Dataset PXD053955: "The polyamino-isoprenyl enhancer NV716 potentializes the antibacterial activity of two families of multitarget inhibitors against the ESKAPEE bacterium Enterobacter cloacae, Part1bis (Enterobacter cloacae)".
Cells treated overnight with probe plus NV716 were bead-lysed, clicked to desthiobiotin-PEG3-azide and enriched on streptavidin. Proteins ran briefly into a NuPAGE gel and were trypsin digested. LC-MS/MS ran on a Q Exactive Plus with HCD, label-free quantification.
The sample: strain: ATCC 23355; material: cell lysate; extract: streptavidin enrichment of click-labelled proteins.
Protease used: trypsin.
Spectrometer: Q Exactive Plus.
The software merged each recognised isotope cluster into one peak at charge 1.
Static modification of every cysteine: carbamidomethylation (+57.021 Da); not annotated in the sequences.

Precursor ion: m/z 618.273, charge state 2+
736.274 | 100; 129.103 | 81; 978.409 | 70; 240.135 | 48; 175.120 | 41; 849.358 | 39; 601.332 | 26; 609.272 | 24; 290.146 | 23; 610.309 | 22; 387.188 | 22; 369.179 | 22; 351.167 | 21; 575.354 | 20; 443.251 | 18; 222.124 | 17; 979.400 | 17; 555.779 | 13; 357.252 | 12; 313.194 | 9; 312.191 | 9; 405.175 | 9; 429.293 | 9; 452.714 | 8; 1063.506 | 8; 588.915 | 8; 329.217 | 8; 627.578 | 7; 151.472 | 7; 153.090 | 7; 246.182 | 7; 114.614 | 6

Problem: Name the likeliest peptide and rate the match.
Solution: EKEISEDDDR - 99%

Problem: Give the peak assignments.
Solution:
175.120  y1+
290.146  y2+
405.175  y3+
736.274  y6+
849.358  y7+
978.409  y8+
387.188  b3+
240.135  b2-H2O+
369.179  b3-H2O+
609.272  parent-H2O++

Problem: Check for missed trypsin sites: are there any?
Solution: No cut occurred after K2, so the count is 1.

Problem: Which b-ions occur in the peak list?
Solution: b3.

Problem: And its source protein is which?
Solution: Ribosome-recycling factor (frr, A0ABD0BS30), residues 145 to 154.

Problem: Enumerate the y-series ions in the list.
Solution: y1, y2, y3, y6, y7 and y8.